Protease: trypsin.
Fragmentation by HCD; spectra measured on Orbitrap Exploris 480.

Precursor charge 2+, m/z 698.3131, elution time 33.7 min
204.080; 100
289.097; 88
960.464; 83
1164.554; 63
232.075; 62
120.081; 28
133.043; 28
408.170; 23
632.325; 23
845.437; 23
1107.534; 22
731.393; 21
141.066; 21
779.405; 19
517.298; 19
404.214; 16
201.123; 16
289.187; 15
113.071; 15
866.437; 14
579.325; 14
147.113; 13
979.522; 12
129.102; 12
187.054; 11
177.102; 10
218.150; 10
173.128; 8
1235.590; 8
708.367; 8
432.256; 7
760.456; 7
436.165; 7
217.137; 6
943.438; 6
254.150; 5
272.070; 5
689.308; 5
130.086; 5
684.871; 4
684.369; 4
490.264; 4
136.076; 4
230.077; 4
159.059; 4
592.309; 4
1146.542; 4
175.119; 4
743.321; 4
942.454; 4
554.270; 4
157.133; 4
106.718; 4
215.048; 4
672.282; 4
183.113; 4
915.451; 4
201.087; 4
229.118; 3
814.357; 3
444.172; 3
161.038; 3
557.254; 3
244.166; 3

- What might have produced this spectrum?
  C[+57.0215]AGFN[+0.9840]NVDLDAAK (secure)

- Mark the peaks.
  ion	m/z
immonium F	120.08
y1-H2O	129.10
y1-NH3	130.09
a1	133.04
y1	147.11
y2-NH3	201.12
a2	204.08
y2	218.15
DL internal	229.12
N[+0.9840]N internal	230.08
b2	232.08
b3	289.10
y3	289.19
y4	404.21
a4	408.17
b4	436.17
N[+0.9840]NVD internal	444.17
y5	517.30
y10++	554.27
y6	632.33
precursor-H2O++	689.31
y7	731.39
y8	845.44
y9-H2O	942.45
y9-NH3	943.44
y9	960.46
y10	1107.53
y11-H2O	1146.54
y11	1164.55
y12	1235.59

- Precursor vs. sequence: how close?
  m/z (calc) = 698.3141; error = -1.4 ppm.

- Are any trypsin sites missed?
  None were missed.